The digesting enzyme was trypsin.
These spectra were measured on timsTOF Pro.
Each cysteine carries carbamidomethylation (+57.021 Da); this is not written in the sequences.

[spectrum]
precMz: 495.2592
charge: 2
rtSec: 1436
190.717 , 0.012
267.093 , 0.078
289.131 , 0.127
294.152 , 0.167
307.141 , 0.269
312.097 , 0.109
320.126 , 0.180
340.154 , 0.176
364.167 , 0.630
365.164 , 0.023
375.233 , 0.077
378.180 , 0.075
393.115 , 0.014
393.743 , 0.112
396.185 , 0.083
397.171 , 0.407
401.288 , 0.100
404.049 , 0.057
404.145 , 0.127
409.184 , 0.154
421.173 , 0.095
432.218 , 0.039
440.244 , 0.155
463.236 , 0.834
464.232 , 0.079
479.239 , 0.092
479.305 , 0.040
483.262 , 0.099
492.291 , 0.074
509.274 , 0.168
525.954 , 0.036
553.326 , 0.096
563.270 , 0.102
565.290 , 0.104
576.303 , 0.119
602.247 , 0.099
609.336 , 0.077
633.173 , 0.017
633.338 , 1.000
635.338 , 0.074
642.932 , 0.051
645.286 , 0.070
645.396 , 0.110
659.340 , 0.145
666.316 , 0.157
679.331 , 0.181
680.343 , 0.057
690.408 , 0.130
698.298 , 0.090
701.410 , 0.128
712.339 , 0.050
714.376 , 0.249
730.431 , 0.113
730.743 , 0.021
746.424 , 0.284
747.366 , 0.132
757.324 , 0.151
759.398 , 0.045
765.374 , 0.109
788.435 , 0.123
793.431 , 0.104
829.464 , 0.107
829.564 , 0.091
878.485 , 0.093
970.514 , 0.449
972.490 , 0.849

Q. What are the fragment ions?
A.
* 307.141 = y2
* 364.167 = y3
* 463.236 = y4
* 633.338 = y6
* 746.424 = y7
* 289.131 = y2-H2O
* 340.154 = b3-NH3
* 396.185 = b4-H2O
* 397.171 = b4-NH3
* 509.274 = b5-H2O
* 609.336 = b6-NH3

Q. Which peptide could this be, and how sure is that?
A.
- QDLGIVGCK | 99%

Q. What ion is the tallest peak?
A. The signal at m/z 633.338 corresponds to y6, namely the last 6 residues (GIVGCK), charge 1+.

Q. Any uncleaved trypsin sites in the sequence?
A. The peptide contains none.